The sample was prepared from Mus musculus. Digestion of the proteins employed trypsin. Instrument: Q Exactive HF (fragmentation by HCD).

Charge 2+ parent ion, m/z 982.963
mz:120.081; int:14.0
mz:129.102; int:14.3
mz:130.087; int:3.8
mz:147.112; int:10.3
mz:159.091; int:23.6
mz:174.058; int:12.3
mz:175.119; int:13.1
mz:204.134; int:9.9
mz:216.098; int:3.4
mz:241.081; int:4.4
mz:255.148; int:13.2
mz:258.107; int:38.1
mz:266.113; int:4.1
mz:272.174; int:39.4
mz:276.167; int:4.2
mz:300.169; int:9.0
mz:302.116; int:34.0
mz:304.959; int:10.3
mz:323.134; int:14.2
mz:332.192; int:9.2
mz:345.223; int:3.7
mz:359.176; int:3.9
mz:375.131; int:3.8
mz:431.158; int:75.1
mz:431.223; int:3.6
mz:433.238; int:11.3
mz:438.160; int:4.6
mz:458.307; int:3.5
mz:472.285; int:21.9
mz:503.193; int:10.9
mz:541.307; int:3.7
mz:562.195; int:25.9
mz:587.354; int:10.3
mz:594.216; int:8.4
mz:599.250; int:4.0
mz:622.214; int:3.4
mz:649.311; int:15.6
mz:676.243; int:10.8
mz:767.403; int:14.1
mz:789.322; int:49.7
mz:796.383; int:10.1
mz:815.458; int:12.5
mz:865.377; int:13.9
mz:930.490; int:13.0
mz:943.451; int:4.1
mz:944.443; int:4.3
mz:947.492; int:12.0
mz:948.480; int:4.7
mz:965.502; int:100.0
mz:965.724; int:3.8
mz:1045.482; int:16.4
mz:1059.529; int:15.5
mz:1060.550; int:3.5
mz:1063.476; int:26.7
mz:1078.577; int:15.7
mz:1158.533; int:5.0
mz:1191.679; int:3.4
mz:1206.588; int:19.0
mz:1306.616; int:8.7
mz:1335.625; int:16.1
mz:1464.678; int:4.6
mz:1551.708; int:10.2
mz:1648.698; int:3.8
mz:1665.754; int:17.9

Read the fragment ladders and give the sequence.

The precursor m/z of 982.963 at charge 2+ translates to a neutral mass of 1963.911 Da.

y series, C-terminal residue first, counted from water plus a proton (19.018):
y1 175.119: +156.101 = R
y3 345.223: +170.104 = a gap (could be A + V, or G + L/I, in either order)
y4 458.307: +113.084 = L/I
y5 587.354: +129.047 = E
y7 815.458: +228.104 = a gap (could be D + L/I, or E + V, or M + P, or N + N, in either order)
y8 930.490: +115.032 = D
y9 1059.529: +129.039 = E
y10 1206.588: +147.059 = F
y11 1335.625: +129.037 = E
y12 1464.678: +129.053 = E
y13 1551.708: +87.030 = S
y14 1665.754: +114.046 = N
Between the last y ion and the whole peptide (MH+): 299.16 = a gap (could be L/I + W, in either order)

These singly charged ions give only part of the sequence: [gap 299.16]NSEEFED[gap 228.104]EL[gap 170.104]R. L stands for leucine or isoleucine, which have the same mass.

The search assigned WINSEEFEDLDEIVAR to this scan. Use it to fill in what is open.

WI accounts for the 299.16 gap (calc. 299.163).
LD accounts for the 228.104 gap (calc. 228.111).
VA accounts for the 170.104 gap (calc. 170.106).
Its calculated mass is 1963.916 Da, and the precursor gives 1963.911.

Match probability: 99%
Peak labels:
ion	m/z
Imm-F	120.081
Imm-W	159.091
y1	175.119
a2	272.174
b2	300.169
y3	345.223
y4	458.307
y5	587.354
y7	815.458
y8	930.490
y9	1059.529
y10	1206.588
y11	1335.625
y12	1464.678
y13	1551.708
y14	1665.754